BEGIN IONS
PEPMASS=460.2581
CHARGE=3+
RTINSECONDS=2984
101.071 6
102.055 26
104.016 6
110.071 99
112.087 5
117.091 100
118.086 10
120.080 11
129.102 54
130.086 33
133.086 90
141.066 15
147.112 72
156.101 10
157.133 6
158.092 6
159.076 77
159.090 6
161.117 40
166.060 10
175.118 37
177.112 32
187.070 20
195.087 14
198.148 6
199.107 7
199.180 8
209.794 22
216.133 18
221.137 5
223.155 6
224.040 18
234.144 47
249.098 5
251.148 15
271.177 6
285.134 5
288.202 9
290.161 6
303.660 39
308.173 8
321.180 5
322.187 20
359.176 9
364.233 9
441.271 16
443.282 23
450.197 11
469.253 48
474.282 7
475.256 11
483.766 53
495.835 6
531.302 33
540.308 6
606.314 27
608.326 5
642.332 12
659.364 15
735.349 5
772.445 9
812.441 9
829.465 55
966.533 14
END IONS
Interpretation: DALIHGLQGWLR - 99%
Calculated mass: 1377.7517 Da | Matched intensity: 36% | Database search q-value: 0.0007 | Residues the ladder does not order: D1-A2
Assignments: 101.071: immonium Q | 110.071: immonium H | 112.087: immonium R-NH3 | 158.092: y1-NH3 | 159.076: a2 | 159.090: immonium W | 175.118: y1 | 187.070: b2 | 271.177: y2-NH3 | 288.202: y2 | 308.173: int(IHG) | 364.233: int(LIH) | 474.282: y3 | 475.256: y8-NH3^2 | 483.766: y8^2 | 531.302: y4 | 540.308: y9^2 | 642.332: y5-NH3 | 659.364: y5 | 772.445: y6 | 812.441: y7-NH3 | 829.465: y7 | 966.533: y8

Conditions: Peptides were produced with trypsin as the protease. Acquisition instrument: Q Exactive HF.